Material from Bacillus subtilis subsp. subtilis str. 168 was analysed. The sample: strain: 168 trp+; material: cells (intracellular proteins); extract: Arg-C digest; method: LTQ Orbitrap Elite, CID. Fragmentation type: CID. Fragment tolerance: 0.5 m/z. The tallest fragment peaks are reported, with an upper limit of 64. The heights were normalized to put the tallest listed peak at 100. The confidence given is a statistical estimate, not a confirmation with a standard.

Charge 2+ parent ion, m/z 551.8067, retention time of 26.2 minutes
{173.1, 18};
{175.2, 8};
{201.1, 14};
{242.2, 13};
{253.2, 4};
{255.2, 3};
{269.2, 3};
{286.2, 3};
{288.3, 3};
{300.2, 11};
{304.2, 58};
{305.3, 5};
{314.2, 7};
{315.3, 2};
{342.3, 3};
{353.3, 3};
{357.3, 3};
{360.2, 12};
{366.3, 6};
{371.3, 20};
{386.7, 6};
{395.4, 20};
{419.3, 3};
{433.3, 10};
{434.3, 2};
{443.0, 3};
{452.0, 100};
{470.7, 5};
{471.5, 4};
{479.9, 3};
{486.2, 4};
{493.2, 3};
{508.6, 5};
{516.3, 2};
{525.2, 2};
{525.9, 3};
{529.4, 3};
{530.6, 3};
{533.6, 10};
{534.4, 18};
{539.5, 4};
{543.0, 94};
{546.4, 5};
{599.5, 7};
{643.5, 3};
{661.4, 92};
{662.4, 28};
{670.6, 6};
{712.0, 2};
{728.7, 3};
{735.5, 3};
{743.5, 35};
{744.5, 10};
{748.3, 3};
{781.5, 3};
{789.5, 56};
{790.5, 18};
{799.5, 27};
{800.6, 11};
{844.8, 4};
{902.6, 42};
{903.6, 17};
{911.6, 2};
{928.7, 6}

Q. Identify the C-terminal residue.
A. Residue: arginine (R).

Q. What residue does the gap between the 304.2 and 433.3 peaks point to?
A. The gap is 129.1, which matches glutamate (E), residue mass 129.0.

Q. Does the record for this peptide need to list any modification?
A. No.

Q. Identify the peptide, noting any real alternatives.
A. SILKDIEER
Reliability: 99%

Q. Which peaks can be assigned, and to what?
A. 175.2 -> y1 | 304.2 -> y2 | 433.3 -> y3 | 546.4 -> y4 | 661.4 -> y5 | 789.5 -> y6 | 395.4 -> y6 2+ | 902.6 -> y7 | 452.0 -> y7 2+ | 201.1 -> b2 | 314.2 -> b3 | 670.6 -> b6 | 799.5 -> b7 | 928.7 -> b8 | 539.5 -> b5-H2O | 781.5 -> b7-H2O | 173.1 -> a2 | 543.0 -> parent-H2O 2+ | 434.3 -> y3 M+1 | 662.4 -> y5 M+1 | 790.5 -> y6 M+1 | 800.6 -> b7 M+1 | 903.6 -> y7 M+1

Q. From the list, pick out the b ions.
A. b2, b3, b6, b7 and b8.